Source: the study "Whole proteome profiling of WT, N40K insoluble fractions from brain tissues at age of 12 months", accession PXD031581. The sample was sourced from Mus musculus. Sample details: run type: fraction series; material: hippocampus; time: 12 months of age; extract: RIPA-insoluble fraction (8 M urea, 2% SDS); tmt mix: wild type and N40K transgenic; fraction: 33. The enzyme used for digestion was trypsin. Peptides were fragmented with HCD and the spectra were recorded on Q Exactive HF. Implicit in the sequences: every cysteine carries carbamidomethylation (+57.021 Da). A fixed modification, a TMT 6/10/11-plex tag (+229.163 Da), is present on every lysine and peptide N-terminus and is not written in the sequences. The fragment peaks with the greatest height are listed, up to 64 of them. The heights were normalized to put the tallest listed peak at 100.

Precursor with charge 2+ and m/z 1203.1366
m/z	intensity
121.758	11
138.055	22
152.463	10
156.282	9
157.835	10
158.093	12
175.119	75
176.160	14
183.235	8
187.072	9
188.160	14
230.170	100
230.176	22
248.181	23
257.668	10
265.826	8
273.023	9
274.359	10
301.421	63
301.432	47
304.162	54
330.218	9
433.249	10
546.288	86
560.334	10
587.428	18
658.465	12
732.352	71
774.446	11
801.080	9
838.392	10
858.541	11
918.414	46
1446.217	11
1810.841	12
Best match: KAEATASALADADADLEER
Assignment confidence: 90%
Modifications: only the fixed ones
Mass error: +4.1 ppm
Matched intensity: 57%
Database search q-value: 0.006
Organism: Mus musculus
Order not shown by the fragments: E3-A4, T5-D11, A12-D13, A14-D15, L16-E17
Assignments:
| m/z | ion |
|---|---|
| 158.093 | y1-NH3 |
| 175.119 | y1 |
| 187.072 | int. AD |
| 230.170 | whole tag |
| 304.162 | y2 |
| 546.288 | y4 |
| 587.428 | b1 |
| 658.465 | b2 |
| 732.352 | y6 |
| 858.541 | b4 |
| 918.414 | y8 |